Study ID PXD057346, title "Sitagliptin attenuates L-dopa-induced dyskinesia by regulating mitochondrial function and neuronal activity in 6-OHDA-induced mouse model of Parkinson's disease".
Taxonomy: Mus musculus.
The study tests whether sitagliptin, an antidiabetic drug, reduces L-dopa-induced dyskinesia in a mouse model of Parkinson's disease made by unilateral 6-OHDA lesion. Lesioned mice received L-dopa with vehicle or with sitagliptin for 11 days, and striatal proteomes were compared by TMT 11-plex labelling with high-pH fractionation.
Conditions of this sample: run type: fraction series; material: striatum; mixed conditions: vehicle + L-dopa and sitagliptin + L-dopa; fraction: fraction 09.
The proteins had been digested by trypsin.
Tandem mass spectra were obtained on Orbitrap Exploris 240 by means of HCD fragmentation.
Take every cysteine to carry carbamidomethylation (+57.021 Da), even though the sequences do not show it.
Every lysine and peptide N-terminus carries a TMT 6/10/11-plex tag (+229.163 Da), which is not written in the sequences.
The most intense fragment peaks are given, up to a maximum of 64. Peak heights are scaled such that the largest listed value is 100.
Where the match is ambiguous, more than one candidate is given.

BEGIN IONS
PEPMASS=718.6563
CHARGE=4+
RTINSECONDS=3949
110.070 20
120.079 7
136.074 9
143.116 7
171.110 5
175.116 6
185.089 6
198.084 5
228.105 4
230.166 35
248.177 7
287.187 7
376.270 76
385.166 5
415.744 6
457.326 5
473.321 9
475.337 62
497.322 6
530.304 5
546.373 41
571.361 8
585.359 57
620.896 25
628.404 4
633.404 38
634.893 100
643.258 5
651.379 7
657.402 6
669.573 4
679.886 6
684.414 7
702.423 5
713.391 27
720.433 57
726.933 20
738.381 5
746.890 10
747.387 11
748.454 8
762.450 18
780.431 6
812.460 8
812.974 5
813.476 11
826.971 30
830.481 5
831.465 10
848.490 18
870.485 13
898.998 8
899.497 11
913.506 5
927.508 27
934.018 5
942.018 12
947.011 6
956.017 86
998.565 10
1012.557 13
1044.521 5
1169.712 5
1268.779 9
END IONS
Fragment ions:
GL-28 internal	143.12
GL internal	171.11
PS internal	185.09
cleaved tag	230.17
b1	287.19
y1	376.27
PSAE internal	385.17
y6-18^2	415.74
y2-18	457.33
y2	475.34
b3	497.32
y3	546.37
b7^2	585.36
y4	633.40
b8^2	634.89
y5-18	702.42
b5	713.39
y5	720.43
b10^2	726.93
b11^2	762.45
b6	812.46
b12^2	826.97
y6-18	830.48
y6-17	831.47
y6	848.49
b13^2	870.49
b14^2	899.00
b14^2 M+1	899.50
b15^2	927.51
b16-18^2	947.01
b16^2	956.02
b17^2	1012.56
b7	1169.71
b8	1268.78
Leading candidate: GPLTDVKVPSAESGGGLQSSAVK (confidence 99%)
Modifications: only the fixed ones
Formula: C117[13C]12H218N29[15N]3O40
Matched intensity: 78%
Protein: MICOS complex subunit Mic25 (Chchd6, Q91VN4)
Location: 100-122
Protein's organism: Mus musculus